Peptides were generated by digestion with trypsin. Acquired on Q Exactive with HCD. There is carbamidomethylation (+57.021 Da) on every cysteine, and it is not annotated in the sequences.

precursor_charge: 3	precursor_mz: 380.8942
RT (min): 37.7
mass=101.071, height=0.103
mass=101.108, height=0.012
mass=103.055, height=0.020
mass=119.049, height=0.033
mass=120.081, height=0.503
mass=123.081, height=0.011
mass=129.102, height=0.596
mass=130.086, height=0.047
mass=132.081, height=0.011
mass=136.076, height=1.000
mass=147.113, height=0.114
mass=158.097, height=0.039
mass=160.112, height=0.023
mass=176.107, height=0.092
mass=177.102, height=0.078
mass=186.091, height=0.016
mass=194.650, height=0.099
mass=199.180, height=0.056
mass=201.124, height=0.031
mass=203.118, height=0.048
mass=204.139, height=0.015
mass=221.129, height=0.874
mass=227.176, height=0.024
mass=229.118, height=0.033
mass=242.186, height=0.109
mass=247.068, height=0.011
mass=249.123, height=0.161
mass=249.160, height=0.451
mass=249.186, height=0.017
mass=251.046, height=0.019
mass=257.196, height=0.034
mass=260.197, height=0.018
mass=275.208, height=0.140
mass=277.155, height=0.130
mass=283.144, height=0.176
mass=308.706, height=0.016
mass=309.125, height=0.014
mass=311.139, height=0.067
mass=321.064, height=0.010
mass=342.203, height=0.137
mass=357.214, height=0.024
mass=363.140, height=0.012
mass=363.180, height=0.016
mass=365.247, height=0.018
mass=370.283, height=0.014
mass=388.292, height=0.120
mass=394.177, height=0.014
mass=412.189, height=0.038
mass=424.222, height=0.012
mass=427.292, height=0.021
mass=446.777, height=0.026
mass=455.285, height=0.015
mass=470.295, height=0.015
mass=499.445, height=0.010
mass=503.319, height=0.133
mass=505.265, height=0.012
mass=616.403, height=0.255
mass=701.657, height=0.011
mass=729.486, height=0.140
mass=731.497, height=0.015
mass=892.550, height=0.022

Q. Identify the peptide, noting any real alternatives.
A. TFYLLDLKK, probability 0.99

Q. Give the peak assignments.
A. Imm-K = 101.11; Imm-F = 120.08; y1-18 = 129.10; y1-17 = 130.09; Imm-Y = 136.08; y1 = 147.11; y3^2 = 194.65; int. LL-28 = 199.18; int. LD-28 = 201.12; a2 = 221.13; int. LL = 227.18; int. LD = 229.12; int. LK = 242.19; b2 = 249.12; int. YL-28 = 249.16; y2-18 = 257.20; y2 = 275.21; int. YL = 277.16; int. FY-28 = 283.14; y5^2 = 308.71; int. FY = 311.14; int. LLD = 342.20; int. DLK = 357.21; y6^2 = 365.25; y3-18 = 370.28; y3 = 388.29; b3-18 = 394.18; b3 = 412.19; int. FYL = 424.22; y7^2 = 446.78; int. LLDL = 455.29; int. LDLK = 470.30; y4 = 503.32; int. YLLD = 505.27; y5 = 616.40; y6 = 729.49; y7 = 892.55

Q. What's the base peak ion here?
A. The peak at m/z 136.076 is assigned to Imm-Y, which represents the immonium ion of tyrosine.

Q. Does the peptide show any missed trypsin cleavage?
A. The peptide has 1, after K8.

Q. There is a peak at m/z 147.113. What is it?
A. That peak, m/z 147.113, is y1: the last residue (K), charge 1+.

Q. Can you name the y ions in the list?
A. y1, y2, y3, y4, y5, y6 and y7.